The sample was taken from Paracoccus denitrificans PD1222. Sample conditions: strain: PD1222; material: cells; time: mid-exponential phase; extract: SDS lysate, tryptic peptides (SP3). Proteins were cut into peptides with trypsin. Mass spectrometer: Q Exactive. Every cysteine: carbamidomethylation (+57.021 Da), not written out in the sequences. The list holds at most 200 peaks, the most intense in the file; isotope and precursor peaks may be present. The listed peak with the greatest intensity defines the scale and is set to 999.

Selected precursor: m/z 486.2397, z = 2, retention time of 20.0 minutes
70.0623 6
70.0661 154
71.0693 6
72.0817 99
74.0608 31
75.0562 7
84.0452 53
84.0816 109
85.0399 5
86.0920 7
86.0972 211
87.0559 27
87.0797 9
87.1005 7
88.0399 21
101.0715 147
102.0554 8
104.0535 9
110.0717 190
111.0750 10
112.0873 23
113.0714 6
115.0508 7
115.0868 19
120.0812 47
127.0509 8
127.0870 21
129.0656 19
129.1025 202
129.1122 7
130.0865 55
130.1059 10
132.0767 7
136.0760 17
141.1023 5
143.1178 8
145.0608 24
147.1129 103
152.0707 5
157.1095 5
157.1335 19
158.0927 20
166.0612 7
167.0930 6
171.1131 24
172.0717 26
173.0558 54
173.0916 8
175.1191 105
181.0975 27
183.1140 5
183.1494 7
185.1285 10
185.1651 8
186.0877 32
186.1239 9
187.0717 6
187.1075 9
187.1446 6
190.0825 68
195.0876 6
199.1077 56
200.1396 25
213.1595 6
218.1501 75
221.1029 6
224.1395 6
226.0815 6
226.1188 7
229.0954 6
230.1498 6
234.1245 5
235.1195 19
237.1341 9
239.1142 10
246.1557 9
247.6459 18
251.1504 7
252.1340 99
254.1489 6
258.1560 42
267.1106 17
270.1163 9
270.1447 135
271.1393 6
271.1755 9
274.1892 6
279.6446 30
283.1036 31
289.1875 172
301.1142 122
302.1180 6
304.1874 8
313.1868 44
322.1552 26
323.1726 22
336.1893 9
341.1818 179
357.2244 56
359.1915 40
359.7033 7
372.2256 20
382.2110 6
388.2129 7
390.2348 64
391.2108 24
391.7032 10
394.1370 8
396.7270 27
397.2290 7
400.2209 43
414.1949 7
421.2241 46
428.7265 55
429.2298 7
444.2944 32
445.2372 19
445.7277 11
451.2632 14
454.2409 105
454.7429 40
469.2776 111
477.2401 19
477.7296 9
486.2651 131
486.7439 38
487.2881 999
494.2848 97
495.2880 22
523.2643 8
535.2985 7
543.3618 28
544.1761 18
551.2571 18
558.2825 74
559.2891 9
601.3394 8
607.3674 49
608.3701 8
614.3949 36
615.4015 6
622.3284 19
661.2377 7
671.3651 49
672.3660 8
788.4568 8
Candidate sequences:
  DGQLHVM[+15.9949]R (99%)
Modifications: oxidation on M7
Error: -0.6 ppm
Bonds covered: 7 of 7
From protein: Lipoprotein (Pden_0431, A1AZ51)
Organism: Paracoccus denitrificans
Measured neutral mass: 970.465 Da
Fragment matches: y1 175.1191 | y2 322.1552 | y3 421.2241 | y4 558.2825 | y4²⁺ 279.6446 | y5 671.3651 | y5²⁺ 336.1893 | y7²⁺ 428.7265 | b2 173.0558 | b3 301.1142 | b4 414.1949 | b5 551.2571 | y1-H2O 157.1095 | y1-NH3 158.0927 | y2-CH4SO 258.1560 | y3-CH4SO 357.2244 | y4-CH4SO 494.2848 | y4-CH4SO²⁺ 247.6459 | y5-CH4SO 607.3674 | y5-CH4SO²⁺ 304.1874 | y6-NH3²⁺ 391.7032 | y7-CH4SO²⁺ 396.7270 | b3-H2O 283.1036 | a1 88.0399 | a2 145.0608 | a5 523.2643 | precursor-CH4SO²⁺ 454.2409 | precursor-H2O²⁺ 477.2401 | precursor-NH3²⁺ 477.7296 | imm. V 72.0817 | imm. Q-NH3 84.0452 | imm. L/I 86.0972 | imm. Q 101.0715 | imm. M 104.0535 | imm. H 110.0717 | imm. R-NH3 112.0873 | imm. R 129.1122 | imm. L/I iso1 87.1005 | imm. H iso1 111.0750 | b3 iso1 302.1180 | y7-CH4SO²⁺ iso1 397.2290 | y7²⁺ iso1 429.2298 | precursor-CH4SO²⁺ iso1 454.7429 | y4-CH4SO iso1 495.2880 | y4 iso1 559.2891 | y5-CH4SO iso1 608.3701 | y5 iso1 672.3660
Another precursor seems to contribute: GGNQAVAVVR/2 at m/z 485.78, with b2 115.0508 | b3 229.0954 | y2 274.1892 | y4 444.2944 | y5 543.3618 | y6 614.3949